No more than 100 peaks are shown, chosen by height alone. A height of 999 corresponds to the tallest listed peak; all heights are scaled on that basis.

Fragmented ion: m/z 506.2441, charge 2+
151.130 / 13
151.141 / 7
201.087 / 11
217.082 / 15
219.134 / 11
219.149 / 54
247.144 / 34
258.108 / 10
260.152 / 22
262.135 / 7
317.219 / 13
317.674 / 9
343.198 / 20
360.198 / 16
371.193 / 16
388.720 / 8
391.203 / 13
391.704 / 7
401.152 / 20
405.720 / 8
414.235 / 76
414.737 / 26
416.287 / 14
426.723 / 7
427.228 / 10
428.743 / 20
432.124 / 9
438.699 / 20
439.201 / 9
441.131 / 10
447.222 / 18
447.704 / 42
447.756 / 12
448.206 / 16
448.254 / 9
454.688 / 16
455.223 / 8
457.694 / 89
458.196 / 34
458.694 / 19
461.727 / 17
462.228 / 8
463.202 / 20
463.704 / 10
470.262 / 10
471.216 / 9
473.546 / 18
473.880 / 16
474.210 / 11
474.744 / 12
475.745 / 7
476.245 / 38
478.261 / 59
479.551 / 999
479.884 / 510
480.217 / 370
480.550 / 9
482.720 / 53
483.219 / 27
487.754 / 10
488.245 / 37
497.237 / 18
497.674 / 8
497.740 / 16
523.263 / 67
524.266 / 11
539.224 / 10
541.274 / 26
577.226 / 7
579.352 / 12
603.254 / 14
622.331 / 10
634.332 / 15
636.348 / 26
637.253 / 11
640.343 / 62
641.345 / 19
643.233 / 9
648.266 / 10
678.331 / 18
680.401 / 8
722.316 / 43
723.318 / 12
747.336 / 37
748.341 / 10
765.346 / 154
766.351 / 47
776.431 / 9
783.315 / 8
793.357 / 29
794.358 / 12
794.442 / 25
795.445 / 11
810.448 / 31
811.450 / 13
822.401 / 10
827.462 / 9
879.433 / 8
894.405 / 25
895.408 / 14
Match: FVKDGMDTV
Confidence in the match: probable, 90%
Could also be: none
Chemical formula: C44H70N10O15S | Calculated mass: 1010.4743 Da | Mass error: -0.6 ppm | Explained intensity: 15% | Bonds covered: 5 of 8 | Protein's organism: Homo sapiens
Explained peaks:
y7	765.346
a2	219.149
y7 isotope	766.351
b8^2+	447.704
y7-H2O	747.336
b2	247.144
b7	793.357
b8	894.405
b8-H2O^2+	438.699
precursor-H2O^2+	497.237
b6	678.331
b8^2+ isotope	448.206
precursor-H2O^2+ isotope	497.740
b8 isotope	895.408
b7 isotope	794.358
y6	637.253
y2	219.134
y7-H2O isotope	748.341
b8-H2O^2+ isotope	439.201
Another precursor seems to contribute: SENTYVKGL (2+, m/z 505.76): b2 217.082, y3 317.219, y4 416.287, y5 579.352, y6 680.401, y7 794.442, b7 822.401

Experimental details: The sample was obtained from Homo sapiens. Sample conditions: material: CD34-enriched hematopoietic progenitor cells from mobilized blood; clinical group: benign (no hematological malignancy); extract: HLA class I peptides (W6/32 immunoaffinity); method: nano-LC-MS/MS, Orbitrap Fusion Lumos, CID, positive. Digestion protocol: none (no protease). Note that fragmentation was by CID.